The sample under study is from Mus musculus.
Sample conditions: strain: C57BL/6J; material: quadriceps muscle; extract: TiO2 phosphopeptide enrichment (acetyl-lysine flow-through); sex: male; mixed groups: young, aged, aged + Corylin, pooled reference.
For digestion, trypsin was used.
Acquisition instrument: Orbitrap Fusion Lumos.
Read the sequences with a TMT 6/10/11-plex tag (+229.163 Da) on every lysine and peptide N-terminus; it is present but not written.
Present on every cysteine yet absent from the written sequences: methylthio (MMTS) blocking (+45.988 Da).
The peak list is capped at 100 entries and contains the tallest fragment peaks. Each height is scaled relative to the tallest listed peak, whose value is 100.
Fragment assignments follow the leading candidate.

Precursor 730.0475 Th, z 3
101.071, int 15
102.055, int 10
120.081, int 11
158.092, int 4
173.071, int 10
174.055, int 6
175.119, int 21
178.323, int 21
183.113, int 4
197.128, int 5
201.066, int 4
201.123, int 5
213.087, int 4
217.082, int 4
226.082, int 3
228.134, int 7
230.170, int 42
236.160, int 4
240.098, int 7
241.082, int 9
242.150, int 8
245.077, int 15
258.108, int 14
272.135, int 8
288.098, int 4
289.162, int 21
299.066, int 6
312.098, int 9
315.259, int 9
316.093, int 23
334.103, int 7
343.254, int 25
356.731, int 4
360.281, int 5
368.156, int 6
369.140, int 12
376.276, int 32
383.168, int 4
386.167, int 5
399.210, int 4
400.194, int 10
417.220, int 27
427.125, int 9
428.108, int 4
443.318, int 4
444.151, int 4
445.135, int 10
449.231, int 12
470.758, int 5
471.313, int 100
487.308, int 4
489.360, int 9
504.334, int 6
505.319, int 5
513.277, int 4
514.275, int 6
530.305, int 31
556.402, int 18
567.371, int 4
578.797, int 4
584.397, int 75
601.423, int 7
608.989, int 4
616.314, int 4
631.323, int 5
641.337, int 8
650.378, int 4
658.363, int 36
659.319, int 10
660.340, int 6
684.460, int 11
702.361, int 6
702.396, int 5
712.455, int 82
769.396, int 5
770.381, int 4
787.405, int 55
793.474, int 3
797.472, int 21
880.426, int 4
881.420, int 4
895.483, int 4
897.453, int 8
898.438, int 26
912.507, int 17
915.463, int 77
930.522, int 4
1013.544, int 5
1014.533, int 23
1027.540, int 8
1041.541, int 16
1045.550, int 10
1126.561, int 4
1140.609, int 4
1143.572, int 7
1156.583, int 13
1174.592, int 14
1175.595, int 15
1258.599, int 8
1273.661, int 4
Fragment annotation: imm. Q (101.071) | imm. E (102.055) | y1-NH3 (158.092) | y1 (175.119) | internal-DE-CO (217.082) | internal-VQ (228.134) | cleaved tag (230.170) | internal-QE-H2O (240.098) | internal-QI (242.150) | internal-DE (245.077) | internal-QE (258.108) | y2-NH3 (272.135) | y2 (289.162) | a1 (315.259) | internal-W[Dioxidation]D (334.103) | b1 (343.254) | internal-QEQ-H2O (368.156) | internal-QEQ (386.167) | y3-H2O (399.210) | y3-NH3 (400.194) | y3 (417.220) | a2 (443.318) | y7-H2O^2 (449.231) | b2 (471.313) | y4-NH3 (513.277) | y4 (530.305) | a3 (556.402) | b3-NH3 (567.371) | b3 (584.397) | y5-NH3 (641.337) | y5 (658.363) | a4 (684.460) | b4 (712.455) | y6-H2O (769.396) | y6-NH3 (770.381) | y6 (787.405) | y7-H2O (897.453) | y7-NH3 (898.438) | b5-H2O (912.507) | y7 (915.463) | b5 (930.522) | y8 (1014.533) | b6-H2O (1027.540) | b6 (1045.550) | y9 (1143.572) | b7-H2O (1156.583) | b7 (1174.592) | b7+i (1175.595) | y10 (1258.599) | b8 (1273.661)
Top hit: IQIQW[Dioxidation]DEVQEQLQNR
Confidence: fairly confident
Modifications: dioxidation on W5
Elemental formula: C91[13C]4H151N26[15N]O32
Calculated mass: 2187.1123 Da
Intensity explained: 72%
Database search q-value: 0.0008
From protein: Dystrophin (Dmd, P11531)
Taxon: Mus musculus
Order not fixed by the main ion series: none